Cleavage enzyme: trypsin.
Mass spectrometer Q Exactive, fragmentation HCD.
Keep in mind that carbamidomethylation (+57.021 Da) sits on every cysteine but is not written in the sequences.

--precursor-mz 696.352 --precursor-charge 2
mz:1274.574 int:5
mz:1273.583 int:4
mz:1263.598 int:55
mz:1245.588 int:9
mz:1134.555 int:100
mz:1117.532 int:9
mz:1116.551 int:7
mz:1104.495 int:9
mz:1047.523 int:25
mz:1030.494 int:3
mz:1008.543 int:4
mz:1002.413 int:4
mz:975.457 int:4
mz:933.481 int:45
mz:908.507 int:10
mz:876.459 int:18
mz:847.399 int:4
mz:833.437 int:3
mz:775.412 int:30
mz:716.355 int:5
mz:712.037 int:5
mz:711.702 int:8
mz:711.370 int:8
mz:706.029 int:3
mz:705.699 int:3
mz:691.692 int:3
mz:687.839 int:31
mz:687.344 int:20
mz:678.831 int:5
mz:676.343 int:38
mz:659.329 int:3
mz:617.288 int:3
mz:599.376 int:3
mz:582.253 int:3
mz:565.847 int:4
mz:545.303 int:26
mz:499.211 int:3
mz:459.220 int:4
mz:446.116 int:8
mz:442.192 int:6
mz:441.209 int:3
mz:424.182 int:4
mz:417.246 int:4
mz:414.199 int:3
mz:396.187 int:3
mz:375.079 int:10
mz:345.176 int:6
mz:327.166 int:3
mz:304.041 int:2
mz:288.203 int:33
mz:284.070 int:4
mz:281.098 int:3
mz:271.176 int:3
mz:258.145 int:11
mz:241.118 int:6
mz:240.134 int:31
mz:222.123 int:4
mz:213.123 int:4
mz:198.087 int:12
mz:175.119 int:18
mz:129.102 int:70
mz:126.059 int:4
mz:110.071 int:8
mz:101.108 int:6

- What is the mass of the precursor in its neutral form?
  1390.689 Da, which is the difference m/z − 1.00728 multiplied by 2.

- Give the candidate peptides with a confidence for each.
  KESNGTVMGAELR
How sure: 99%

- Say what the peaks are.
  - a1, 101.108
- y1, 175.119
- b2-H2O, 240.134
- b2-NH3, 241.118
- b2, 258.145
- y2-NH3, 271.176
- y2, 288.203
- b3-H2O, 327.166
- b3, 345.176
- y3, 417.246
- b4-H2O, 441.209
- b4-NH3, 442.192
- b4, 459.220
- b5-NH3, 499.211
- y5, 545.303
- b6, 617.288
- y6, 676.343
- prec-H2O²⁺, 687.344
- prec-NH3²⁺, 687.839
- b7, 716.355
- y7, 775.412
- b8, 847.399
- y8, 876.459
- y9, 933.481
- b10, 975.457
- y10-NH3, 1030.494
- y10, 1047.523
- b11, 1104.495
- y11-H2O, 1116.551
- y11-NH3, 1117.532
- y11, 1134.555
- y12-H2O, 1245.588
- y12, 1263.598

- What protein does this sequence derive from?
  Myosin light chain 4 (MYL4, P12829), residues 144 to 156.

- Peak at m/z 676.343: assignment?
  Peak at m/z 676.343, assigned y6: the last 6 residues (MGAELR), charge 1+.

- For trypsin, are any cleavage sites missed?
  1, namely after K1.